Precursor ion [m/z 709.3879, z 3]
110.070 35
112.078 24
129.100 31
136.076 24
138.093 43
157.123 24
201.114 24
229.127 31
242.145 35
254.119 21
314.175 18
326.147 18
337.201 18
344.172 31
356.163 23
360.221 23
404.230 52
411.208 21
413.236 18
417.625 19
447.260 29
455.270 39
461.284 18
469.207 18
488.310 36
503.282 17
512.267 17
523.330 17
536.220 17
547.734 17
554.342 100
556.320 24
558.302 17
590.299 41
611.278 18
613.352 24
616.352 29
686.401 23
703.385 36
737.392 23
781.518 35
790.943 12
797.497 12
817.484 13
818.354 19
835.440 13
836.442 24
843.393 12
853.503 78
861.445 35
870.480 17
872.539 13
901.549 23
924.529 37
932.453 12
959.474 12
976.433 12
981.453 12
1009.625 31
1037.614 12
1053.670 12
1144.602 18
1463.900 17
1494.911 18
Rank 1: RGGALVLADALLDGTIADQTR
Probability correct: 0.90
Also possible: none found
Modifications: none; Theoretical neutral mass: 2125.1491 Da; Error: -3.4 ppm; Matched intensity: 30%; Bonds covered: 9 of 20; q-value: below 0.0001; Neutral mass: 2125.142 Da; Order not shown by the fragments: R1-L5, L7-D9, L12-D13, G14-T15, A17-D18, Q19-R21
What each peak is:
  404.230 y3
  455.270 b5
  554.342 b6
  590.299 y5
  703.385 y6
  836.442 y16^2
  853.503 b9
  861.445 y8
  924.529 b10
  1009.625 a11
  1037.614 b11

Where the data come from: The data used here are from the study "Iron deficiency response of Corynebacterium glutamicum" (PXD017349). The material is from Corynebacterium glutamicum ATCC 13032. Cells disrupted by bead beating; soluble proteins digested in solution with trypsin; ultrafiltered through a 10 kDa filter; nanoLC-MS/MS shotgun (DDA) and SWATH-MS on a TripleTOF 6600. Recorded for this sample: strain: ATCC 13032; genotype: wild type; material: cells; medium: glucose minimal medium; time: late exponential phase; treatment: regular iron; dose: 36 µM iron. The sample was digested using trypsin. The data come from TripleTOF 6600.